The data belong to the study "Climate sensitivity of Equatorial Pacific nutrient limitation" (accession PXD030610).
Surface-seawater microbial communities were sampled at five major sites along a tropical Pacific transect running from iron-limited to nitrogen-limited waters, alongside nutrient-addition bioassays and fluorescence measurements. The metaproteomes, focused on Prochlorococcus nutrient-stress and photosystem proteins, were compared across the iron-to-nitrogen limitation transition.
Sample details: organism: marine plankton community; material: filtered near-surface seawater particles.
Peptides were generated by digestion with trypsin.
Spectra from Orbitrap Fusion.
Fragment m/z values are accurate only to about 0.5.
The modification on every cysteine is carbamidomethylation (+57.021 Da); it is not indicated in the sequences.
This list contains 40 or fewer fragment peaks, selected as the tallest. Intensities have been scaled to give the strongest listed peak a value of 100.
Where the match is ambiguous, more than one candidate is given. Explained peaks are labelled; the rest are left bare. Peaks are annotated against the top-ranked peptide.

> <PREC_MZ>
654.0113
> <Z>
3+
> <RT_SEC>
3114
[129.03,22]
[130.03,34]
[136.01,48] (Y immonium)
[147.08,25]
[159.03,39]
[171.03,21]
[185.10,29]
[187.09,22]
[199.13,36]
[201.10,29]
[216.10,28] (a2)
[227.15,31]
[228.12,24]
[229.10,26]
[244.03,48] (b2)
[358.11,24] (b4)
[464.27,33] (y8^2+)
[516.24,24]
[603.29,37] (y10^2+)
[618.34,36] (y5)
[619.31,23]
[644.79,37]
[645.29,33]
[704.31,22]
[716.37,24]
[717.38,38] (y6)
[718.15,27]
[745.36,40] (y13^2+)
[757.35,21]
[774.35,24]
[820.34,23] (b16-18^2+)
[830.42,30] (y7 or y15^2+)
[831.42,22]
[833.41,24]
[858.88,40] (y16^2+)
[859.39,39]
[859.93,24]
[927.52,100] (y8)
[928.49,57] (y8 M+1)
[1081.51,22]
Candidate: NEGGIGDINYPLVSDLKR
Reliability: fairly high, 90%
Modifications: none
Elemental formula: C85H138N24O29
Explained intensity: 45%